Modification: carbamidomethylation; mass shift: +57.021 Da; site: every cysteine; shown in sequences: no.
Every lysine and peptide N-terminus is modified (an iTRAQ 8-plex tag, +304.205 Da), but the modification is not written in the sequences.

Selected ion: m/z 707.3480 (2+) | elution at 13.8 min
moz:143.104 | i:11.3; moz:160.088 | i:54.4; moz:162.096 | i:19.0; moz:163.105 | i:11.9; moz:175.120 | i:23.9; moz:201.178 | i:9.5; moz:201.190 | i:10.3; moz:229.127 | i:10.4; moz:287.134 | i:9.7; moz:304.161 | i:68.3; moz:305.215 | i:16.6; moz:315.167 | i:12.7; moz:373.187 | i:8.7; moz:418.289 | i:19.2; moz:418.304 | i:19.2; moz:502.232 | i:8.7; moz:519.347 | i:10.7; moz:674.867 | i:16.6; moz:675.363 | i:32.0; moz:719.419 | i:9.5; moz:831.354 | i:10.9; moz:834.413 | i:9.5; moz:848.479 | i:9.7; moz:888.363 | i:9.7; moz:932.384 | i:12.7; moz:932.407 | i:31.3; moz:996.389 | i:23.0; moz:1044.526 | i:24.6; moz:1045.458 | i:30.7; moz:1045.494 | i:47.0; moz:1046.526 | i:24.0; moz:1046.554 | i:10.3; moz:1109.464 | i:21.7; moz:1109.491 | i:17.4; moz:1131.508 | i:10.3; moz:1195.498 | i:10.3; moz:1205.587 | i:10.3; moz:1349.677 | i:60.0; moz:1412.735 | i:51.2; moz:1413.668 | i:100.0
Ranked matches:
- LTAEEM[Oxidation]DER: 90%
Calculated mass: 1412.6760 Da; Mass error: +3.8 ppm; Explained intensity: 22%; Observed mass: 1412.681 Da
Annotation: {"175.120": "y1+", "287.134": "y2-NH3+", "304.161": "y2+", "418.289": "b1+", "519.347": "b2+", "719.419": "b4+", "848.479": "b5+", "996.389": "y8+", "1046.526": "b7-CH4SO+"}

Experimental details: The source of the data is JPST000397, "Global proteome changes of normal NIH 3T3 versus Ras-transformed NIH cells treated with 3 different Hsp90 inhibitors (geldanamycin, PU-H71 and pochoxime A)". organism=Mus musculus. Conditions of this sample: material: cultured fibroblast cells; time: 24 h treatment; medium: DMEM with 10% fetal bovine serum; mixed in run: normal NIH-3T3 and Ras-transformed NIH-3T3 cells treated with vehicle (DMSO), geldanamycin, PU-H71 or pochoxime A. Enzymatic digestion was performed using trypsin. Spectra were acquired on TripleTOF 5600.